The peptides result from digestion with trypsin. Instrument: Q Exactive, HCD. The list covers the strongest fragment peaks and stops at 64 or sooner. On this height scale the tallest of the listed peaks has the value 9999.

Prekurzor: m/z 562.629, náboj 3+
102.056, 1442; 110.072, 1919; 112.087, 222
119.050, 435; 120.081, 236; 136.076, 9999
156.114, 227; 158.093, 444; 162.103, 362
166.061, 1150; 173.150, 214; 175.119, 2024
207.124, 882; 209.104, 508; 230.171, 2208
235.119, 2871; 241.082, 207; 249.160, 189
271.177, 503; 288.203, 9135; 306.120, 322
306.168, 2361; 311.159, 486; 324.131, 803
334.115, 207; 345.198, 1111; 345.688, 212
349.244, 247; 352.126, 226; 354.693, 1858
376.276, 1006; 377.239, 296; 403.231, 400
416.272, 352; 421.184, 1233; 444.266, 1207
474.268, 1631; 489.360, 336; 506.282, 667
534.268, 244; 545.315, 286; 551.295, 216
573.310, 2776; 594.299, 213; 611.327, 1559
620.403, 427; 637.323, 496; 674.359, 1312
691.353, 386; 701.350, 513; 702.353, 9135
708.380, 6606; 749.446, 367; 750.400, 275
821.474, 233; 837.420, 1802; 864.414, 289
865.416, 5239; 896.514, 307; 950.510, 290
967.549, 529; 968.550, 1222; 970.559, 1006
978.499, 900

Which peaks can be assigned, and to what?
175.119 y1
288.203 y2
403.231 y3
474.268 y4
611.327 y5
306.168 y5^2
708.380 y6
354.693 y6^2
345.198 b1
444.266 b2
573.310 b3
702.353 b4
865.416 b5
978.499 b6
158.093 y1-NH3
271.177 y2-NH3
594.299 y5-NH3
691.353 y6-NH3
345.688 y6-H2O^2
416.272 a2
545.315 a3
674.359 a4
837.420 a5
950.510 a6
207.124 internal-PH-CO
209.104 internal-HA
235.119 internal-PH
324.131 internal-HAD
421.184 internal-PHAD
534.268 internal-PHADL
102.056 imm(E)
110.072 imm(H)
112.087 imm(R-NH3)
136.076 imm(Y)
230.171 whole tag

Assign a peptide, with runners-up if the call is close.
(tmt)-DVEEYIPHADLR
Confidence in the match: confident, 99%

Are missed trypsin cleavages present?
None present.